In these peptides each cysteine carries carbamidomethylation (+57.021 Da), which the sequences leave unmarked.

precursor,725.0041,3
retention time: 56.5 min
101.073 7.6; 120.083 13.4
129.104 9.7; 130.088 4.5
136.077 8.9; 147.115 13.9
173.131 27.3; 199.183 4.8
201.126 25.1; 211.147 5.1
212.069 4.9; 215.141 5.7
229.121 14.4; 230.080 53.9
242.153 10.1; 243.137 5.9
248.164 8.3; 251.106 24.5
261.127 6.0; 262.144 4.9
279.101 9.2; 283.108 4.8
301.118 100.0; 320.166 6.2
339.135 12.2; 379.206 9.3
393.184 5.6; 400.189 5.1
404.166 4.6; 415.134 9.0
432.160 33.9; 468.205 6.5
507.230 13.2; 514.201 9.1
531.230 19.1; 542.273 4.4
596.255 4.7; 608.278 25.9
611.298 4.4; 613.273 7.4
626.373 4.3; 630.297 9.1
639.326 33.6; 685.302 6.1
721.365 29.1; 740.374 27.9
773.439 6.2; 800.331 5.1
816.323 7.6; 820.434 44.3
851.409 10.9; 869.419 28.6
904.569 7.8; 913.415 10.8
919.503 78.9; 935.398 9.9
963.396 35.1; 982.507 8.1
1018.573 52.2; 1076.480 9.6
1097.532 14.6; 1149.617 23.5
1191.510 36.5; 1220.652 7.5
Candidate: DYLDHDGFIDIETPYMTK
Assignment confidence: 90%
Next best: none close
Modified residues: none
Theoretical neutral mass: 2171.9721 Da
Cleavages seen: 12 of 17
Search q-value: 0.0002
Species: Carnobacterium maltaromaticum
Order taken from the database: D1-Y2, L3-G7
Annotated peaks:
101.073 7.6 unknown; 120.083 13.4 imm. F
129.104 9.7 y1-H2O; 130.088 4.5 y1-NH3
136.077 8.9 imm. Y; 147.115 13.9 y1
173.131 27.3 unknown; 199.183 4.8 unknown
201.126 25.1 unknown; 211.147 5.1 unknown
212.069 4.9 unknown; 215.141 5.7 unknown
229.121 14.4 unknown; 230.080 53.9 unknown
242.153 10.1 unknown; 243.137 5.9 unknown
248.164 8.3 y2; 251.106 24.5 a2
261.127 6.0 unknown; 262.144 4.9 unknown
279.101 9.2 b2; 283.108 4.8 unknown
301.118 100.0 unknown; 320.166 6.2 y5^2+
339.135 12.2 unknown; 379.206 9.3 y3
393.184 5.6 unknown; 400.189 5.1 unknown
404.166 4.6 unknown; 415.134 9.0 unknown
432.160 33.9 unknown; 468.205 6.5 unknown
507.230 13.2 unknown; 514.201 9.1 unknown
531.230 19.1 unknown; 542.273 4.4 y4
596.255 4.7 b10^2+; 608.278 25.9 unknown
611.298 4.4 unknown; 613.273 7.4 unknown
626.373 4.3 unknown; 630.297 9.1 unknown
639.326 33.6 y5; 685.302 6.1 unknown
721.365 29.1 unknown; 740.374 27.9 y6
773.439 6.2 unknown; 800.331 5.1 unknown
816.323 7.6 b7; 820.434 44.3 unknown
851.409 10.9 y7-H2O; 869.419 28.6 y7
904.569 7.8 unknown; 913.415 10.8 unknown
919.503 78.9 unknown; 935.398 9.9 a8
963.396 35.1 b8; 982.507 8.1 y8
1018.573 52.2 unknown; 1076.480 9.6 b9
1097.532 14.6 y9; 1149.617 23.5 unknown
1191.510 36.5 b10; 1220.652 7.5 unknown
Apparently also in the isolation window: DNAMVVVITNMDK/2 at m/z 725.37, with b2 230.080, y2 262.144, b3 301.118, y3 393.184, b4 432.160, y4 507.230, b5 531.230, y5 608.278, b6 630.297, y6 721.365, y7 820.434, y8 919.503, y9 1018.573, y10 1149.617, y11 1220.652

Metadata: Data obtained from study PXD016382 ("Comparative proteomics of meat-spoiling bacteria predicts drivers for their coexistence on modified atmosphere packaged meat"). Sample conditions: material: bacterial cells; medium: meat simulation medium; time: exponential growth phase. The peptides result from digestion with trypsin. Instrument used: Q Exactive HF-X. Fragmentation used: HCD.